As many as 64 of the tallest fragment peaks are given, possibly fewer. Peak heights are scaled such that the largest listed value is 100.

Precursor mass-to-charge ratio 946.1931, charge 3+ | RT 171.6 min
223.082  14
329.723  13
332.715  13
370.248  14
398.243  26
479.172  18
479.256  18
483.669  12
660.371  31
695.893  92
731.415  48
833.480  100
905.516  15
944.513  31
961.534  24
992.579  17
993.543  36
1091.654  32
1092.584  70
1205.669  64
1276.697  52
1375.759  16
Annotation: a5 = 370.248, b5 = 398.243, y7 = 833.480, y8-17 = 944.513, y8 = 961.534, b11 = 992.579, b12 = 1091.654, y9 = 1092.584, b13 = 1205.669, y11 = 1276.697, y12 = 1375.759
Call: ALGGVGPVDLLVNNAAVALMQPFLEVTK (fairly confident)
Chemical formula: C129H214N32O37S
Observed mass: 2835.557 Da
Residues the ladder does not order: A1-V5, G6-L11, N14-A16, A18-L19, P22-K28

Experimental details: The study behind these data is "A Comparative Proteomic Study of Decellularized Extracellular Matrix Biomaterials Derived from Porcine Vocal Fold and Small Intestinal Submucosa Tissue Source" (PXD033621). Taxon: Sus scrofa. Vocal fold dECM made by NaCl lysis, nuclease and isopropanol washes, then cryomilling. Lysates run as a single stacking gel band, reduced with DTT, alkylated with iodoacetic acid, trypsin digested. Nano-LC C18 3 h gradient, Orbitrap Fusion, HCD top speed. The sample: material: vocal fold; treatment: decellularized. Digestion was done with trypsin. What were the spectra measured on? Orbitrap Fusion.